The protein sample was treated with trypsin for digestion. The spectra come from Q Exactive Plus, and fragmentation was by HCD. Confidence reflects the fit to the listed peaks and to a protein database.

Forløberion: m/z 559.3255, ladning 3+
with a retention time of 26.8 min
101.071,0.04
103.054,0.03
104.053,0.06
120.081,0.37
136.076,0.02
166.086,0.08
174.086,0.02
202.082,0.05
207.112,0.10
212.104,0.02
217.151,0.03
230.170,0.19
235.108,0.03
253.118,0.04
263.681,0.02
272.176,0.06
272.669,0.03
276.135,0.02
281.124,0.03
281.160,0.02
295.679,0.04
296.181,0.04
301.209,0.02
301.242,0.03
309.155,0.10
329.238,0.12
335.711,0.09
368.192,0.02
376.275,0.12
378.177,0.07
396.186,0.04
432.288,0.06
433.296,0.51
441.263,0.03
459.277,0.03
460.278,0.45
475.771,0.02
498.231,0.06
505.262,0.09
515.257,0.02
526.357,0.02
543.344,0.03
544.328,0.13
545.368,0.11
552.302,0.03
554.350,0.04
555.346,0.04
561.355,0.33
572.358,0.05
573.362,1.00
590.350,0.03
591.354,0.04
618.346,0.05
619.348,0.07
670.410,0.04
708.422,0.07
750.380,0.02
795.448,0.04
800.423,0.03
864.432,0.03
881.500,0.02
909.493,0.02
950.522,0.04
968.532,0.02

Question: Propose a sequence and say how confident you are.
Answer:
#1 [+229.1629]-VMLPPNSFQGK[+229.1629] (secure, 99%)

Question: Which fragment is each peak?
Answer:
| m/z | ion |
|---|---|
| 101.071 | Q immonium |
| 104.053 | M immonium |
| 120.081 | F immonium |
| 174.086 | internal NS-CO |
| 202.082 | internal NS |
| 207.112 | internal SF-CO |
| 212.104 | internal PN |
| 217.151 | y2^2 |
| 230.170 | whole tag |
| 235.108 | internal SF |
| 272.669 | y3-NH3^2 |
| 276.135 | internal FQ |
| 301.242 | a1 |
| 309.155 | internal PPN |
| 329.238 | b1 |
| 376.275 | y1 |
| 396.186 | internal PPNS |
| 432.288 | a2 |
| 433.296 | y2 |
| 460.278 | b2 |
| 543.344 | y3-H2O |
| 544.328 | y3-NH3 |
| 545.368 | a3 |
| 552.302 | y8^2 |
| 555.346 | b3-H2O |
| 561.355 | y3 |
| 573.362 | b3 |
| 670.410 | b4 |
| 708.422 | y4 |
| 795.448 | y5 |
| 881.500 | b6 |
| 909.493 | y6 |
| 950.522 | b7-H2O |
| 968.532 | b7 |